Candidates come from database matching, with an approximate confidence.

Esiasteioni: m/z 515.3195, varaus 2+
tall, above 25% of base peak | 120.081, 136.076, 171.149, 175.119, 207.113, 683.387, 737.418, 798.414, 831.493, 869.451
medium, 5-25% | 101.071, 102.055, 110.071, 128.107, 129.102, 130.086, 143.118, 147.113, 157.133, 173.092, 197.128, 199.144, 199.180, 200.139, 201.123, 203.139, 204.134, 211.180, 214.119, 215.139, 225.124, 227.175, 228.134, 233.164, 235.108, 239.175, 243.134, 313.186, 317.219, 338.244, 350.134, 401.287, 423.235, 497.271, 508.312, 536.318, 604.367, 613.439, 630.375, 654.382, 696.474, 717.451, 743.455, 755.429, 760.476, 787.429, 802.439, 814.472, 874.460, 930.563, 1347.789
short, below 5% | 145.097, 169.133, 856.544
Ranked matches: {"VVNISSLLGK": 0.99}
PTMs: none
Chemical formula: C46H84N12O14
Calculated mass: 1028.6230 Da
Precursor mass error: +1.4 ppm
Backbone bonds with an ion: 7 of 9
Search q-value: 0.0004
Residues whose order the peaks leave open: S5-L7
Explained peaks:
- 129.102: y1-H2O
- 130.086: y1-NH3
- 147.113: y1
- 171.149: a2
- 199.144: b2
- 204.134: y2
- 313.186: b3
- 317.219: y3
- 604.367: y6
- 717.451: y7
- 814.472: y8-NH3
- 831.493: y8
- 930.563: y9

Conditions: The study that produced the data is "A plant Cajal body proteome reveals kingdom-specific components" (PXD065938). Species sampled: Nicotiana benthamiana. Recorded for this sample: material: leaf nuclear fractions and isolated Cajal bodies; extract: fluorescence-activated sorted nuclei and particles, crosslink reversed; method: label-free, Orbitrap Exploris 480, top20 HCD; pooled peak list. Protein cleavage by trypsin. Where isotope peaks gave a fragment's charge, it was converted to its singly charged m/z.